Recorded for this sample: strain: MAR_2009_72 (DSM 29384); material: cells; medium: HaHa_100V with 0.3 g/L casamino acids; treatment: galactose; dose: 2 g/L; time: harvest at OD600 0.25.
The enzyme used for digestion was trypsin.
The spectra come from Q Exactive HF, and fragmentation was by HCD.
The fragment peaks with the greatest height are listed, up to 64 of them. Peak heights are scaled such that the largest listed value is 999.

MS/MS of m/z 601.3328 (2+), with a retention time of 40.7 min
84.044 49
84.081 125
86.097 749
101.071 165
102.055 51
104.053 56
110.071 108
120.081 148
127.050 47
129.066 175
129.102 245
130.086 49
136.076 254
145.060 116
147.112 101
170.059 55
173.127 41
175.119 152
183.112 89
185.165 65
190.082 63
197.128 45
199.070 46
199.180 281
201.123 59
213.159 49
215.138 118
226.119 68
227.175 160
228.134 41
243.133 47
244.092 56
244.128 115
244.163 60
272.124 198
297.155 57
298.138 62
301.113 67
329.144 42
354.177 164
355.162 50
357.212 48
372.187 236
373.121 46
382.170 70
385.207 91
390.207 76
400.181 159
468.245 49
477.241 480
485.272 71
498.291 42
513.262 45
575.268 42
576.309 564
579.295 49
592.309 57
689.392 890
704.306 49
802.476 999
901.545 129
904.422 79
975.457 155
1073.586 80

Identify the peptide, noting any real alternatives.
1) GAN[Deamidated]GVILVSTNR	secure, 99%

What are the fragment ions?
imm(L/I) = 86.097 | a2+ = 101.071 | b2+ = 129.066 | y1+ = 175.119 | internal-VI-CO = 185.165 | internal-IL-CO = 199.180 | internal-VI = 213.159 | internal-IL = 227.175 | b3+ = 244.092 | internal-N[Deamidated]GV = 272.124 | b4+ = 301.113 | a5+ = 372.187 | b5-H2O+ = 382.170 | internal-N[Deamidated]GVI = 385.207 | y3+ = 390.207 | b5+ = 400.181 | y4+ = 477.241 | a6+ = 485.272 | b6+ = 513.262 | y5+ = 576.309 | y6+ = 689.392 | y7+ = 802.476 | y8+ = 901.545 | y10+ = 1073.586

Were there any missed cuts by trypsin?
No missed cleavages.

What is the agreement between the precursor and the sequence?
Expected m/z 601.3304; deviation +4.0 ppm.

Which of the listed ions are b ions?
b2, b3, b4, b5 and b6.